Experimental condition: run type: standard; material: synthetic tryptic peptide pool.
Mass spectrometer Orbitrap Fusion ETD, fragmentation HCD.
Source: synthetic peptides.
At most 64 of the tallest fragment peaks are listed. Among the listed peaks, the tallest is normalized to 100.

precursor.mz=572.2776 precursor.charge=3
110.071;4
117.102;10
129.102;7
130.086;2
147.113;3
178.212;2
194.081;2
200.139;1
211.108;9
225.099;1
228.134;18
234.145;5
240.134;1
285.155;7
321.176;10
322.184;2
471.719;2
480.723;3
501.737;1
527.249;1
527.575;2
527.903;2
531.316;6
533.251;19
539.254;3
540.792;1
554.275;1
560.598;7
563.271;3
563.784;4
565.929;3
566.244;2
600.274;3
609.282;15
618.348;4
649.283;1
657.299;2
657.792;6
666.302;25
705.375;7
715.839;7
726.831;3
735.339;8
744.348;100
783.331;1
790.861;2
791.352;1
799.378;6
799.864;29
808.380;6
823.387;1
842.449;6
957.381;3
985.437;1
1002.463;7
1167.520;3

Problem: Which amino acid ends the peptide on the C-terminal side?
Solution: Lysine, K.

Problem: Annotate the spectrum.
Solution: y14++ at 744.348; y15-NH3++ at 799.864; y12++ at 666.302; b2 at 228.134; y11++ at 609.282; y3 at 321.176; b2-NH3 at 211.108; y14-H2O++ at 735.339; y1-H2O at 129.102; y13++ at 715.839; y9 at 1002.463; y7 at 705.375; b3 at 285.155; y15-H2O++ at 799.378; y5 at 531.316; y15++ at 808.380; y12-NH3++ at 657.792; y2 at 234.145; y6 at 618.348; immonium H at 110.071; y1 at 147.113; y15+++ at 539.254; y11-H2O++ at 600.274; y12-H2O++ at 657.299; y1-NH3 at 130.086; y3 iso1 at 322.184; int. HS at 225.099; y9++ at 501.737; y9-NH3 at 985.437; a2 at 200.139

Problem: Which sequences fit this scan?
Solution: VQGVNSQC[Carbamidomethyl]HSSPISSK
Probability correct: 0.99